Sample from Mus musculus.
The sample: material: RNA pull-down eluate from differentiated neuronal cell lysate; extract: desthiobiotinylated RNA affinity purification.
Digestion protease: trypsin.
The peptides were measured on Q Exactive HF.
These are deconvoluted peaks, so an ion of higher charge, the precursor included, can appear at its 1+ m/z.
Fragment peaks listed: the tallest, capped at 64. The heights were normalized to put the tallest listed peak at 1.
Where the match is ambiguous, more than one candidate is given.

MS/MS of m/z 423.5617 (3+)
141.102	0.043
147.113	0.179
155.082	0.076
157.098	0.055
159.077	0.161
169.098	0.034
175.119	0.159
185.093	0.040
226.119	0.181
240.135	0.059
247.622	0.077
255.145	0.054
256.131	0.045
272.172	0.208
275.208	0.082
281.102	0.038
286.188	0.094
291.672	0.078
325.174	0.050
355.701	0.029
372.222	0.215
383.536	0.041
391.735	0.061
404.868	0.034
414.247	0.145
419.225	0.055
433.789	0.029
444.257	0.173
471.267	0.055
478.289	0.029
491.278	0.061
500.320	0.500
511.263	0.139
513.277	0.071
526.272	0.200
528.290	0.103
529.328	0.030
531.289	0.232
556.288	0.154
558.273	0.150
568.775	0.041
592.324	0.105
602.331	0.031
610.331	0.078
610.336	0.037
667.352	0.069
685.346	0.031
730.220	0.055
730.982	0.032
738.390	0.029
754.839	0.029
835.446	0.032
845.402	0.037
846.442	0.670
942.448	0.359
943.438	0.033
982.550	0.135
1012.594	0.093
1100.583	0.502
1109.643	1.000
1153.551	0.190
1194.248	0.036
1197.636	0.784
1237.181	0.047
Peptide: APARPSSASATPR
Reliability: almost certain
Close rivals: none found
Modified residues: none
Theoretical neutral mass: 1267.6633 Da
Precursor mass error: -0.0 ppm
Bond coverage: 8 of 12
Taxon: Mus musculus
Residues whose order the peaks leave open: R4-S7, A10-T11
Matched peaks:
- y12, 1197.636
- y11, 1100.583
- y5, 531.289
- y2, 272.172
- y4, 444.257
- y1, 175.119
- y5-H2O, 513.277
- b7, 667.352
- b3, 240.135
- y2-NH3, 255.145
- b7-H2O(2+), 325.174
- a2, 141.102
- b2, 169.098
- y6, 602.331
- b8, 738.390